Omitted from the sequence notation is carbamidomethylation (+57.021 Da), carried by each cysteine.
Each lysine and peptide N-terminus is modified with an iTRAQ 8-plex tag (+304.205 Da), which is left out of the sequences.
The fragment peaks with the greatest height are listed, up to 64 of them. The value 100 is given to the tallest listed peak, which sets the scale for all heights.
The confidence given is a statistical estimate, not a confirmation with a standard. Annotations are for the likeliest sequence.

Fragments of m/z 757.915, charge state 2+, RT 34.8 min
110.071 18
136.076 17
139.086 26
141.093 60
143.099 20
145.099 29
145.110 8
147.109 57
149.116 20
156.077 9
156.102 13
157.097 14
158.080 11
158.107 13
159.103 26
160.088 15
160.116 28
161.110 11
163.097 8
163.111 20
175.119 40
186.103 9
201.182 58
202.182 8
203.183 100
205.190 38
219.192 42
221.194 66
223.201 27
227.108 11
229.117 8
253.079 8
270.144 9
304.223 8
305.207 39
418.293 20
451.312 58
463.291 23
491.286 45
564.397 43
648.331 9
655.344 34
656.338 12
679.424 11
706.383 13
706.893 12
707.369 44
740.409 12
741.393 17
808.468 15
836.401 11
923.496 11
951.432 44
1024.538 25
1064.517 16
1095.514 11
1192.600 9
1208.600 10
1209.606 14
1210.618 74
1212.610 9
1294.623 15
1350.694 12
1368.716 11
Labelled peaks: y1 +K (451.312), y2 +L (564.397), y3 +D (679.424), y4 +E (808.468), y5 +D (923.496), y6 +T (1024.538), b1 +W (491.286), b3 +TD (707.369), b4 +E (836.401), b5 +D (951.432), b6 +L (1064.517), a1 (463.291)
Peptide call: WTDEDLK
Chance of being right: 0.99
Other possibilities: none
Molecular formula: C54[13C]14H107N15[15N]2O21 | Calculated monoisotopic mass: 1513.8238 Da | Intensity explained: 23% | Bond coverage: 6 of 6 | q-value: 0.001 | Organism: Penaeus vannamei | Precursor neutral mass: 1513.815 Da

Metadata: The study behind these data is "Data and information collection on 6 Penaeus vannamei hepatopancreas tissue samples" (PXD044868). Derived from Penaeus vannamei. Experimental condition: material: hepatopancreas; treatment: white spot syndrome virus infection; time: 12 h post infection. Digestion enzyme: trypsin. Instrument = Q Exactive HF.